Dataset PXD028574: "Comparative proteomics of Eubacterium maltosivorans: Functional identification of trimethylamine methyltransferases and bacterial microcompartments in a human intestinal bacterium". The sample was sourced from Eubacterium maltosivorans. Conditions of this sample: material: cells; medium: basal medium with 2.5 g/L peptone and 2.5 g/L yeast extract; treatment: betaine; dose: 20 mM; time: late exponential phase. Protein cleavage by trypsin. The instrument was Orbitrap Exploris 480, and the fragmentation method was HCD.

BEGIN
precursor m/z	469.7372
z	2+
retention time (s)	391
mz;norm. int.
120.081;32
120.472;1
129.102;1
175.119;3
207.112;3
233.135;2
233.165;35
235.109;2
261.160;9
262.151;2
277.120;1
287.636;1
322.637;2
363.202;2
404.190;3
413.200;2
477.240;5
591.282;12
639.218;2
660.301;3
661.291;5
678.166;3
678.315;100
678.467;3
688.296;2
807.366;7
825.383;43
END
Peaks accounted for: 175.119 (y1 +R) | 262.151 (y2 +S) | 363.202 (y3 +T) | 477.240 (y4 +N) | 591.282 (y5 +N) | 678.315 (y6 +S) | 825.383 (y7 +F) | 413.200 (y7^2) | 261.160 (b2 +IF) | 287.636 (y5-NH3^2) | 661.291 (y6-NH3) | 807.366 (y7-H2O) | 404.190 (y7-H2O^2) | 660.301 (b6-NH3) | 233.165 (a2) | 207.112 (int(FS-CO)) | 235.109 (int(FS)) | 120.081 (immonium F)
Proposed peptides:
1. IFSNNTSR	very high
Intensity explained: 94% | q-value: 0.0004 | Protein's organism: Eubacterium maltosivorans | Observed mass: 937.460 Da